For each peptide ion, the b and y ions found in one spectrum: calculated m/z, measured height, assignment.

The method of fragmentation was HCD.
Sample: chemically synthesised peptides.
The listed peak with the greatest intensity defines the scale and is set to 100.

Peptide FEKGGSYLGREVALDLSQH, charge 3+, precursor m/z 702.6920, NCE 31
156.077:100 [y1+];
277.118:16 [b2+];
284.135:6 [y2+];
371.167:13 [y3+];
405.213:3 [b3+];
462.235:5 [b4+];
484.251:14 [y4+];
519.256:1 [b5+];
599.278:8 [y5+];
612.820:5 [y11++];
662.338:3 [b12++];
669.362:3 [y12++];
697.857:5 [b13++];
712.362:4 [y6+];
750.894:3 [y13++];
754.399:4 [b14++];
769.352:1 [b7+];
783.400:5 [y7+];
794.410:3 [y14++];
811.912:15 [b15++];
822.921:7 [y15++];
851.431:41 [y16++];
868.454:4 [b16++];
882.436:2 [b8+];
911.970:4 [b17++];
915.479:18 [y17++];
976.000:3 [b18++];
980.000:2 [y18++];
1224.601:1 [b11+]

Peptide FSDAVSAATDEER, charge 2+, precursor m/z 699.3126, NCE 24
175.119:2 [y1+];
235.108:7 [b2+];
304.162:2 [y2+];
350.135:16 [b3+];
421.172:29 [b4+];
433.204:4 [y3+];
520.240:21 [b5+];
548.231:5 [y4+];
607.272:4 [b6+];
649.279:14 [y5+];
678.309:3 [b7+];
720.316:26 [y6+];
749.346:2 [b8+];
791.353:22 [y7+];
878.385:100 [y8+];
977.453:22 [y9+];
1048.491:6 [y10+];
1163.517:7 [y11+];
1250.550:2 [y12+]

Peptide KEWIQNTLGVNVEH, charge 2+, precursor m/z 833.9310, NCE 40
156.077:100 [y1+];
258.145:10 [b2+];
285.119:22 [y2+];
384.188:7 [y3+];
444.224:12 [b3+];
450.732:1 [b7++];
498.231:14 [y4+];
557.308:7 [b4+];
597.299:4 [y5+];
654.321:10 [y6+];
685.367:4 [b5+];
767.405:3 [y7+];
799.410:2 [b6+];
868.452:2 [y8+];
900.457:2 [b7+];
982.495:2 [y9+];
1013.541:1 [b8+];
1070.563:4 [b9+];
1169.631:1 [b10+]

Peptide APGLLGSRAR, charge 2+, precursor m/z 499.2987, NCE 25
169.097:14 [b2+];
175.119:27 [y1+];
226.119:13 [b3+];
246.156:9 [y2+];
330.201:7 [y6++];
339.203:28 [b4+];
386.743:4 [y7++];
415.254:54 [y8++];
452.287:20 [b5+];
463.780:100 [y9++];
489.289:6 [y4+];
509.308:3 [b6+];
546.311:43 [y5+];
659.395:31 [y6+];
752.441:7 [b8+];
772.479:3 [y7+];
823.478:23 [b9+];
829.500:18 [y8+]

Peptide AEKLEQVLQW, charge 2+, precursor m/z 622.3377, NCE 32
201.087:12 [b2+];
205.097:86 [y1+];
329.182:9 [b3+];
333.156:35 [y2+];
350.187:16 [b6++];
399.721:9 [b7++];
442.266:38 [b4+];
446.240:8 [y3+];
571.309:30 [b5+];
699.367:58 [b6+];
798.436:100 [b7+];
802.409:4 [y6+];
911.520:44 [b8+];
1039.578:22 [b9+];
1043.588:4 [y8+]

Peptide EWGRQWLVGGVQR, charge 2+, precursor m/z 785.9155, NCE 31
175.119:24 [y1+];
303.178:38 [y2+];
316.129:40 [b2+];
402.246:18 [y3+];
459.267:50 [y4+];
516.289:45 [y5+];
529.252:15 [b4+];
599.844:2 [y10++];
615.357:38 [y6+];
628.355:8 [y11++];
657.310:2 [b5+];
721.394:100 [y12++];
728.441:60 [y7+];
914.521:56 [y8+];
956.474:10 [b7+];
1042.579:59 [y9+];
1055.542:14 [b8+];
1112.564:5 [b9+];
1169.585:7 [b10+];
1268.653:10 [b11+];
1396.712:12 [b12+]